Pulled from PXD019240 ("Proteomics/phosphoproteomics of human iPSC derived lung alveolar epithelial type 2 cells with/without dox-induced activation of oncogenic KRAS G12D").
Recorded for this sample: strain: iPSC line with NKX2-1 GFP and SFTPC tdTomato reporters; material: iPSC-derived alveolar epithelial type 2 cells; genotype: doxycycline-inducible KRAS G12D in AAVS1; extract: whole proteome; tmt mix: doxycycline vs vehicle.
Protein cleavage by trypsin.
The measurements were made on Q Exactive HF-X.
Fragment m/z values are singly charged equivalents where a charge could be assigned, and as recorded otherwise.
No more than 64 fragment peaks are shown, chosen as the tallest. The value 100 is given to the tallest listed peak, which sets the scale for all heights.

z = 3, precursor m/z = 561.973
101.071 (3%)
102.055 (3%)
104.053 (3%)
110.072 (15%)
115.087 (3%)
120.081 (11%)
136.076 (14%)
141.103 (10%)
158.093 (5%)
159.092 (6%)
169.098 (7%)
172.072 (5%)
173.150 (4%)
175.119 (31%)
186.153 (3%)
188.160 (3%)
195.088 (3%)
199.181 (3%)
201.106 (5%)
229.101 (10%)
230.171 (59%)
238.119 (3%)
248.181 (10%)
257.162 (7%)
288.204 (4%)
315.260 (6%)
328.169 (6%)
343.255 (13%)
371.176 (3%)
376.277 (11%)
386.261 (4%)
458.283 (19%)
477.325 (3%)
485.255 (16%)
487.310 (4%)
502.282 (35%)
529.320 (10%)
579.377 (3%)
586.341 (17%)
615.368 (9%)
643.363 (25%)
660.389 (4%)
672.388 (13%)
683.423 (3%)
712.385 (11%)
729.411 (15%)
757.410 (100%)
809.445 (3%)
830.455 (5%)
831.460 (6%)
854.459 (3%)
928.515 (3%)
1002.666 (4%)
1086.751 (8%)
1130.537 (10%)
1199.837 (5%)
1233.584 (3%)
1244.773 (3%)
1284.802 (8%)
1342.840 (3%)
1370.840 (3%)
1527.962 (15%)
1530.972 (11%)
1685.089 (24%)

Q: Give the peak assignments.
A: {"Imm-M": 104.05, "internal PA-CO": 141.10, "y1-NH3": 158.09, "internal PA": 169.10, "internal GN": 172.07, "y1": 175.12, "internal PM-CO": 201.11, "internal PM": 229.10, "whole tag": 230.17, "y2-NH3": 257.16, "a1": 315.26, "internal PMV": 328.17, "b1": 343.26, "b2": 458.28, "y4-NH3": 485.26, "y4": 502.28, "b3": 529.32, "b4": 586.34, "y5": 615.37, "b5": 643.36, "y6": 672.39, "a6": 729.41, "b6": 757.41, "y8": 830.46, "b7": 854.46}

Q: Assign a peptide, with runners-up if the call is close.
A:
1. (+229.16)-LDAGGNPASGLPMVR, probability 99%